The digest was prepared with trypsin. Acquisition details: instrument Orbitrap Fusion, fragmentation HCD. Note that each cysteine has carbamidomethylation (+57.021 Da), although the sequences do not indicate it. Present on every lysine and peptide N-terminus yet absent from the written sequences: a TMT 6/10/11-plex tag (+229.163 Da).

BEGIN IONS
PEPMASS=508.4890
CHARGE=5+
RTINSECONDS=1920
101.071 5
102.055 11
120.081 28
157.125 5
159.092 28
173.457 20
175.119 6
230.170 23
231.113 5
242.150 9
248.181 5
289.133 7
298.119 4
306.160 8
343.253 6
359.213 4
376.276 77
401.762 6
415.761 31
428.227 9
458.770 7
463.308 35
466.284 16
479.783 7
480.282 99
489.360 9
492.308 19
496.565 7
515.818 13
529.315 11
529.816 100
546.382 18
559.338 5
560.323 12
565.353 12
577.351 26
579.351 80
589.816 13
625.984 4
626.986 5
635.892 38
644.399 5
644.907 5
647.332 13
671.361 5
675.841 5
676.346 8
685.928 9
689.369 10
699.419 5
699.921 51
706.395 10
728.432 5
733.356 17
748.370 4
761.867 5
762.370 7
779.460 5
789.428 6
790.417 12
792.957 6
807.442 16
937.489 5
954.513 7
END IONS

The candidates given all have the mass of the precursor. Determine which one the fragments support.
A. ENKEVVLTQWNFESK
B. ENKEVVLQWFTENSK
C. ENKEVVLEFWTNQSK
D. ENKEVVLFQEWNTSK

Answer: B, ENKEVVLQWFTENSK. The counts of b and y ions that match are 8 for A, 14 for B, 8 for C and 8 for D.

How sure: almost certain
Peak assignments:
101.071,imm(Q)
102.055,imm(E)
120.081,imm(F)
159.092,imm(W)
230.170,cleaved tag
242.150,int LQ
359.213,b1
376.276,y1
415.761,b3^2
428.227,int LQW
463.308,y2
480.282,b4^2
529.816,b5^2
559.338,y3-18
560.323,y3-17
577.351,y3
579.351,b6^2
635.892,b7^2
689.369,y4-17
699.921,b8^2
706.395,y4
789.428,y5-18
790.417,y5-17
792.957,b9^2
807.442,y5
937.489,y6-17
954.513,y6